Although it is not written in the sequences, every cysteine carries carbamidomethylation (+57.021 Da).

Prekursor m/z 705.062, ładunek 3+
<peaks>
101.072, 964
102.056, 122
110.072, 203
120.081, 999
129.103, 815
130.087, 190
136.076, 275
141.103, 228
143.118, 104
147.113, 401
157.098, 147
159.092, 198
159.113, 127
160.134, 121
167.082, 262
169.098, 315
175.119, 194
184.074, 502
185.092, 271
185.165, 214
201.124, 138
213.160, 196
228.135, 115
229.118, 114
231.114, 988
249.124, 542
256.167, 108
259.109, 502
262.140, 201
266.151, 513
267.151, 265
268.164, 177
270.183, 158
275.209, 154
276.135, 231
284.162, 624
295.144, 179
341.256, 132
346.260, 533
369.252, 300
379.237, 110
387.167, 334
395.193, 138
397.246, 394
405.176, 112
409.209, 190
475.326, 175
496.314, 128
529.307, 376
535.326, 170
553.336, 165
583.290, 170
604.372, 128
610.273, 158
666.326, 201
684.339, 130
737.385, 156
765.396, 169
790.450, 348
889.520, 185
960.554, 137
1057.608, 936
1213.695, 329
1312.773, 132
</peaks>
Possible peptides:
* EFQPSVLVGVPAVWETVKK [almost certain]
Modifications: none | Explained intensity: 59% | Bond coverage: 11 of 18 | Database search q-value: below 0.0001 | Order taken from the database: E1-Q3, P4-L7, G9-V10, T16-V17
Fragment assignments:
101.07  Imm-Q
102.06  a1
120.08  Imm-F
129.10  y1-18
130.09  y1-17
147.11  y1
159.09  Imm-W
249.12  a2
256.17  int. VGV
259.11  b2-18
266.15  int. PSV-18
270.18  int. LVG
275.21  y2
284.16  int. PSV
369.25  int. VLVG
387.17  b3-18
397.25  int. PSVL
405.18  b3
475.33  y4
496.31  int. PSVLV
529.31  y9^2
553.34  int. PSVLVG
583.29  int. PAVWE
604.37  y5
684.34  int. PAVWET
790.45  y6
889.52  y7
960.55  y8
1057.61  y9
1213.70  y11
1312.77  y12

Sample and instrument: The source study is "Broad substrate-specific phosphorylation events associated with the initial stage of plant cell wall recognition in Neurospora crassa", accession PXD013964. Sample from Neurospora crassa. Sample conditions: strain: FGSC 2489; genotype: wild type; medium: Vogel's salts, pre-grown on 2% sucrose; treatment: D-xylose; dose: 2 mM; time: 2 minute. Peptides were produced with trypsin as the protease. Analysis was carried out on Q Exactive.